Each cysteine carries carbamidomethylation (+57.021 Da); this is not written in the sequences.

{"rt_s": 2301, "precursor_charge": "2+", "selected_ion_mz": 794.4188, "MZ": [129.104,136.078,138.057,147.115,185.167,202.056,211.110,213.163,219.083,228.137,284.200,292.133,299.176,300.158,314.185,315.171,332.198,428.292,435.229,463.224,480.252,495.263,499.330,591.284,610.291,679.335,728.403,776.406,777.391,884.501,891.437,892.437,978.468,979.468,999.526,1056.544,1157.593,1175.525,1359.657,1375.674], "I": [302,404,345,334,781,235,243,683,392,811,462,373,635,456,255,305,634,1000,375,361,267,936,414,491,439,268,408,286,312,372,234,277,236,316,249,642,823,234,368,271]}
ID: IVAM[Oxidation]TGDGVNDAPALK
Probability: 0.99
PTMs: oxidation on M4 | Formula: C67H114N18O24S | Mass error: +16.1 ppm | Share of listed intensity explained: 41% | Cleavages seen: 10 of 15 | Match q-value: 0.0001 | Stretches of unproven order: I1-V2, G8-V9, N10-D11, P13-L15
Peaks accounted for: 129.104: y1-H2O; 147.115: y1; 185.167: a2; 213.163: b2; 284.200: b3; 428.292: y4; 499.330: y5; 679.335: y14-H2O++; 728.403: y7; 884.501: y9; 999.526: y10; 1056.544: y11; 1157.593: y12; 1375.674: y14

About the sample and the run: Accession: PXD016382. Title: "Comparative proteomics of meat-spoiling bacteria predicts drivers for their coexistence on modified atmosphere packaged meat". The sample: material: bacterial cells; medium: meat simulation medium; time: exponential growth phase. Digestion was done with trypsin. Precursors were fragmented using HCD; instrument: Q Exactive HF-X.